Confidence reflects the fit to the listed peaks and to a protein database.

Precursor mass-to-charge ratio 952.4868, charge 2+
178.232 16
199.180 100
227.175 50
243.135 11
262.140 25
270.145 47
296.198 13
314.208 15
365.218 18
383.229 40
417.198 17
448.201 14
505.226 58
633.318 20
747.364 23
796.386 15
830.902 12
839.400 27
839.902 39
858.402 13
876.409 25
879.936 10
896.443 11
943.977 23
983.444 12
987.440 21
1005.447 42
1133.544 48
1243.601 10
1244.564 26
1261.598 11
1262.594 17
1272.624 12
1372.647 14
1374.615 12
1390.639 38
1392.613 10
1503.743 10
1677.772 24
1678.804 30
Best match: IISSIEQKEENKGGEDK
Conf.: 0.99
Modifications: none | Chemical formula: C79H134N22O32 | Bonds covered: 13 of 16 | Protein: 14-3-3 protein epsilon (Ywhae, P62259) | Protein positions: 62-78 | Organism: Mus musculus
Peak labels:
199.180	a2
227.175	b2
243.135	internal IE
262.140	y2
296.198	b3-H2O
314.208	b3
383.229	b4-H2O
417.198	internal SSIE
448.201	y4
505.226	y5
633.318	y6
747.364	y7
839.400	y15²⁺
839.902	y15²⁺+i
858.402	y8-H2O
876.409	y8
943.977	p-NH3²⁺
987.440	y9-H2O
1005.447	y9
1133.544	y10
1243.601	y11-H2O
1244.564	y11-NH3
1261.598	y11
1262.594	y11+i
1372.647	y12-H2O
1390.639	y12
1503.743	y13
1677.772	y15

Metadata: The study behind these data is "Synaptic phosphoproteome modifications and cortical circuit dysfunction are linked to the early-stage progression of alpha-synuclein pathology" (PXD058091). The sample under study is from Mus musculus. Sample conditions: strain: C57; material: sensorimotor cortex homogenate; treatment: monomeric alpha-synuclein (control); time: 3 months post-injection; extract: phosphopeptide enrichment (PolyMAC). Digestion protease: trypsin. MS/MS on Orbitrap Fusion Lumos, fragmentation by HCD.